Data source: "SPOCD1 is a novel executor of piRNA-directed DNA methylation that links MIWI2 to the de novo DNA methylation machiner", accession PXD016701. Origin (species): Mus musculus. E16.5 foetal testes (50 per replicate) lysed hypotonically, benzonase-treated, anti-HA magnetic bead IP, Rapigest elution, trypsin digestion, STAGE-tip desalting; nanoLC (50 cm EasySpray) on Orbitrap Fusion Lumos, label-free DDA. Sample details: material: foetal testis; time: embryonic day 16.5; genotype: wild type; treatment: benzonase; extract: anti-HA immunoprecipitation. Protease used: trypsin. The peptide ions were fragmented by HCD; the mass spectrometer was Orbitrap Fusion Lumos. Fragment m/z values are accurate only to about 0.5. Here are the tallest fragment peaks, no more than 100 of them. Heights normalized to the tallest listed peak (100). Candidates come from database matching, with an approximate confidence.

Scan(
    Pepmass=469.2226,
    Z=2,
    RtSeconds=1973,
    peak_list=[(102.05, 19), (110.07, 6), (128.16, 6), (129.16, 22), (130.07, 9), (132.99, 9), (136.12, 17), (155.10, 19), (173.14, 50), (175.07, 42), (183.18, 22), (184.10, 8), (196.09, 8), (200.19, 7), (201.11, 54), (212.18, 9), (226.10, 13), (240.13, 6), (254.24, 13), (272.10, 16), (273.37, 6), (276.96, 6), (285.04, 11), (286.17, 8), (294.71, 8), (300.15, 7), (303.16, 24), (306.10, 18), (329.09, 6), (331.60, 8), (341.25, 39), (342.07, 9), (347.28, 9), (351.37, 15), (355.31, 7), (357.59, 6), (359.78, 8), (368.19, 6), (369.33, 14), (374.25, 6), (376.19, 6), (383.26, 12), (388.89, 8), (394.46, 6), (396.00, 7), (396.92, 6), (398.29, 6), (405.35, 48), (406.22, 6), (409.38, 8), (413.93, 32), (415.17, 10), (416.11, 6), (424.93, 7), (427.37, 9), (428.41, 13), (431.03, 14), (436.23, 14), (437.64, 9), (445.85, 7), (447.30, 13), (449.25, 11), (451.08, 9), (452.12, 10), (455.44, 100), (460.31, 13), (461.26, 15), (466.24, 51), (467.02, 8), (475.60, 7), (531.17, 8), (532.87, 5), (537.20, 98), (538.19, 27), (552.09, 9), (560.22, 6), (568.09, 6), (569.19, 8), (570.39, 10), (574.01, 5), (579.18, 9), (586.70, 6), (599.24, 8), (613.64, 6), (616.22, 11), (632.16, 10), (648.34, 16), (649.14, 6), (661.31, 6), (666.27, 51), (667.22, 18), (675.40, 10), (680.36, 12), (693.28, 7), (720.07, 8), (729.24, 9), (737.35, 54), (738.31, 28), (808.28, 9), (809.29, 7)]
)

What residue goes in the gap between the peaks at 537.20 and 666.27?
A difference of 129.07 is observed; it matches glutamate (E), residue mass 129.04.

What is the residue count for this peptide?
8 residues in total.

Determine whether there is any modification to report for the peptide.
No modification to report.

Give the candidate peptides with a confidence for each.
EAAEAYQR, 0.99

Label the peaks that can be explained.
175.07: y1 | 303.16: y2 | 466.24: y3 | 537.20: y4 | 666.27: y5 | 737.35: y6 | 369.33: y6^2 | 808.28: y7 | 201.11: b2 | 272.10: b3 | 648.34: y5-H2O | 102.05: a1 | 173.14: a2 | 460.31: precursor-H2O^2 | 136.12: immonium Y | 538.19: y4 13C | 649.14: y5-H2O 13C | 667.22: y5 13C | 738.31: y6 13C

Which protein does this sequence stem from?
Superkiller complex protein 3 (Skic3, F8VPK0), residues 998 to 1005.

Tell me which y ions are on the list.
y1, y2, y3, y4, y5, y6 and y7.

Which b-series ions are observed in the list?
b2 and b3.